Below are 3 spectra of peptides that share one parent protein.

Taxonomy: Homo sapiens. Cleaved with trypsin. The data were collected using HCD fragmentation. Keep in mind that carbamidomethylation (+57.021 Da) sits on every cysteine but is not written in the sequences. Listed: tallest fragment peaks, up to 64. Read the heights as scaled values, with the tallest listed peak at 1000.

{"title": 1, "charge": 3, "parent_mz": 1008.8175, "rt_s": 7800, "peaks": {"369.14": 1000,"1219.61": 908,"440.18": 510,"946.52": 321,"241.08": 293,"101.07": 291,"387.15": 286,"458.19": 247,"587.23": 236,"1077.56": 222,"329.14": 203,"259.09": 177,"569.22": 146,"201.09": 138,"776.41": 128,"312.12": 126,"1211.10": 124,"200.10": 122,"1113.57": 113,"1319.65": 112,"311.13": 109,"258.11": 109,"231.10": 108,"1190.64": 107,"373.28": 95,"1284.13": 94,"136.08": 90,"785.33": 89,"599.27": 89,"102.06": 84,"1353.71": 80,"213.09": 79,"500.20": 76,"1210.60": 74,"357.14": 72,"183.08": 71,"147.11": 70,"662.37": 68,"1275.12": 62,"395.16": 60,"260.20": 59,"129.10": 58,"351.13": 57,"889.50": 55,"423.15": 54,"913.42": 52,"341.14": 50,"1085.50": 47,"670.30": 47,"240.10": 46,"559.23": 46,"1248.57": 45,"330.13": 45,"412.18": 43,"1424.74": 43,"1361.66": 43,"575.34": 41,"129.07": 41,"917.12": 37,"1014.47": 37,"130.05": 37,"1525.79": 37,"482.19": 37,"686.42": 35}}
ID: EEQAEPDGTEVADKTAYLMGLNSSDLLK
How sure: almost certain, 99%
Peak assignments: y1 147.11; y2 260.20; y3 373.28; y5 575.34; y6 662.37; y7 776.41; y8 889.50; y9 946.52; y10 1077.56; y11 1190.64; y12 1353.71; y13 1424.74; y14 1525.79; y21 2+ 1113.57; y23 2+ 1219.61; y24 2+ 1284.13; y25 2+ 1319.65; b2 259.09; b3 387.15; b4 458.19; b5 587.23; y1-H2O 129.10; y23-H2O 2+ 1210.60; y23-NH3 2+ 1211.10; y24-H2O 2+ 1275.12; b2-H2O 241.08; b3-H2O 369.14; b4-H2O 440.18; b5-H2O 569.22; a1 102.06; a2 231.10; a5 559.23; internal-AE-H2O 183.08; internal-QA 200.10; internal-AE 201.09; internal-PD 213.09; internal-EQ-H2O 240.10; internal-EQ 258.11; internal-EQA-H2O 311.13; internal-EQA 329.14; internal-PDGTE 500.20; internal-PDGTEV 599.27; Imm-Q 101.07; Imm-Y 136.08

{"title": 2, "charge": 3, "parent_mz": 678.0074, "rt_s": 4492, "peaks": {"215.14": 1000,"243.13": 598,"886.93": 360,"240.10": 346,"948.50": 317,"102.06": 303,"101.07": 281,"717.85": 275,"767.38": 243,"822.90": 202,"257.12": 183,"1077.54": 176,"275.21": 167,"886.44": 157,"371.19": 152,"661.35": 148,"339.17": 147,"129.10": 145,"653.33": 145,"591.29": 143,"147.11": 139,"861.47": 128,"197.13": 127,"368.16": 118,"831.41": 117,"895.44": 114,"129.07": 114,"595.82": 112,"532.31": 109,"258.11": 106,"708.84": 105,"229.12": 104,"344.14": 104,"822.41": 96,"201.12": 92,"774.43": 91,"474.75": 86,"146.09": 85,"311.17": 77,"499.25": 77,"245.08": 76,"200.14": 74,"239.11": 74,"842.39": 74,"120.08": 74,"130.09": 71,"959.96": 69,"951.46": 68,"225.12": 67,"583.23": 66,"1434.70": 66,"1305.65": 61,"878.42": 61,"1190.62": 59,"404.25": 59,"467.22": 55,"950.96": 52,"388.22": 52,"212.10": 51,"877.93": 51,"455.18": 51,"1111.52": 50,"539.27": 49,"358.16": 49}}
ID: LEQQVEDLESSLEQEKK
How sure: almost certain, 99%
Peak assignments: y1 147.11; y2 275.21; y3 404.25; y4 532.31; y5 661.35; y6 774.43; y7 861.47; y8 948.50; y8 2+ 474.75; y9 1077.54; y9 2+ 539.27; y10 1190.62; y10 2+ 595.82; y11 1305.65; y11 2+ 653.33; y12 1434.70; y12 2+ 717.85; y13 2+ 767.38; y14 2+ 831.41; y15 2+ 895.44; y16 2+ 959.96; b2 243.13; b3 371.19; b4 499.25; b7 842.39; y1-H2O 129.10; y1-NH3 130.09; y12-H2O 2+ 708.84; y14-H2O 2+ 822.41; y14-NH3 2+ 822.90; y15-H2O 2+ 886.44; y15-NH3 2+ 886.93; y16-H2O 2+ 950.96; y16-NH3 2+ 951.46; b2-H2O 225.12; a2 215.14; internal-SL 201.12; internal-VE 229.12; internal-EQ-H2O 240.10; internal-ED 245.08; internal-QQ 257.12; internal-EQ 258.11; internal-VED 344.14; internal-EDL 358.16; Imm-Q 101.07; Imm-E 102.06

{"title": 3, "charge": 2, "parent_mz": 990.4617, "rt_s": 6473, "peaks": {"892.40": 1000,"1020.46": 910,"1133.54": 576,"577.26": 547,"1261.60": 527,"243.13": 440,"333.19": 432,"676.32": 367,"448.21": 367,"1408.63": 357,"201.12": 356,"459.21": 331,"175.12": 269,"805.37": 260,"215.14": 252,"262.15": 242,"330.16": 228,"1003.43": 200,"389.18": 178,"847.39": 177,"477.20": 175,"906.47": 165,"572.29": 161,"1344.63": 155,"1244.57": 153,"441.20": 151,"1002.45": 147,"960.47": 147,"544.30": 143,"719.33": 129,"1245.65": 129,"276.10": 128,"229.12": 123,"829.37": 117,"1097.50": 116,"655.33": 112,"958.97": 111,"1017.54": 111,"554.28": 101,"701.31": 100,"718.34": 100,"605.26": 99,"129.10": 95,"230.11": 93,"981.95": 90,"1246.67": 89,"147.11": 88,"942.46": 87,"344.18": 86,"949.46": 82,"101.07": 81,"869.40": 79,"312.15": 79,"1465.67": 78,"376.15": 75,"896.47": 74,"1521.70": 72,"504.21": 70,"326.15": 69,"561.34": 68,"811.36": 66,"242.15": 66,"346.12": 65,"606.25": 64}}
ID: LETDLM[Oxidation]QLQSEVEDASR
How sure: almost certain, 99%
Peak assignments: y1 175.12; y2 262.15; y3 333.19; y4 448.21; y5 577.26; y6 676.32; y7 805.37; y8 892.40; y9 1020.46; y10 1133.54; y11 1261.60; y12 1408.63; y15 2+ 869.40; b2 243.13; b3 344.18; b4 459.21; b5 572.29; b6 719.33; b7 847.39; b8 960.47; y9-H2O 1002.45; y9-NH3 1003.43; y11-NH3 1244.57; y12-CH4SO 1344.63; b4-H2O 441.20; b5-H2O 554.28; b6-CH4SO 655.33; b6-H2O 701.31; b7-H2O 829.37; b8-CH4SO 896.47; b8-H2O 942.46; a2 215.14; a5 544.30; parent-NH3 2+ 981.95; internal-DL-CO 201.12; internal-DL 229.12; internal-QL 242.15; internal-M[Oxidation]Q 276.10; internal-TDL-H2O 312.15; internal-TDL 330.16; internal-ETD 346.12; internal-DLM[Oxidation] 376.15; internal-LM[Oxidation]Q 389.18; internal-TDLM[Oxidation] 477.20; internal-DLM[Oxidation]Q 504.21; Imm-Q 101.07

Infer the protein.
Myosin-3 (MYH3, P11055).